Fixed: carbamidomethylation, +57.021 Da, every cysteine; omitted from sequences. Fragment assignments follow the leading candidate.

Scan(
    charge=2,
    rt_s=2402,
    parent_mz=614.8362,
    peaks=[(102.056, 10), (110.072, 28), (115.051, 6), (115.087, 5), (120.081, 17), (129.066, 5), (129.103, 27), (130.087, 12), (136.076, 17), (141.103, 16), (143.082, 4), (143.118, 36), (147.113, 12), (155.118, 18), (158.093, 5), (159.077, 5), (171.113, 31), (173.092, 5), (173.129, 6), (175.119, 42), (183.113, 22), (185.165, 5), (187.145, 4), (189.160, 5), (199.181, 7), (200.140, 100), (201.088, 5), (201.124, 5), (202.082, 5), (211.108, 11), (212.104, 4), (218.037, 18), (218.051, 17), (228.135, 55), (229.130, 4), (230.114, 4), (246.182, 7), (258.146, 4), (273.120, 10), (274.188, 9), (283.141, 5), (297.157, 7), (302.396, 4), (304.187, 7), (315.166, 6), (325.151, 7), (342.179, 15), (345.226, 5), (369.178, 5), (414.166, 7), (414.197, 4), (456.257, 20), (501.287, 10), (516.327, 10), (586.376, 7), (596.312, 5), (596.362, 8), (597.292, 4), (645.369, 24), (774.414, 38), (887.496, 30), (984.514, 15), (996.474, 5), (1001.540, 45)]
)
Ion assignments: 175.119 = y1 +R | 274.188 = y2 +V | 516.327 = y3 +K[GG] | 645.369 = y4 +E | 774.414 = y5 +E | 887.496 = y6 +L | 1001.540 = y7 +N | 228.135 = b2 +NL | 342.179 = b3 +N | 158.093 = y1-17 | 984.514 = y7-17 | 211.108 = b2-17 | 325.151 = b3-17 | 200.140 = a2 | 102.056 = imm. E
Candidates, best first:
1. NLNLEEK[GG]VR	0.99
Modified residues: a diglycine remnant of ubiquitin on K7
Error: +0.6 ppm
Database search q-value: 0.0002
Source protein: Dynactin subunit 1 (DCTN1, Q14203)
Residues: 447-455
Residues whose order the peaks leave open: N1-L2

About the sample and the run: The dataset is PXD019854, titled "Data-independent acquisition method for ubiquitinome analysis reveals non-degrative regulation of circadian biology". Material from Homo sapiens was analysed. The protease here was trypsin. The instrument in this experiment was Q Exactive; ions were fragmented by HCD.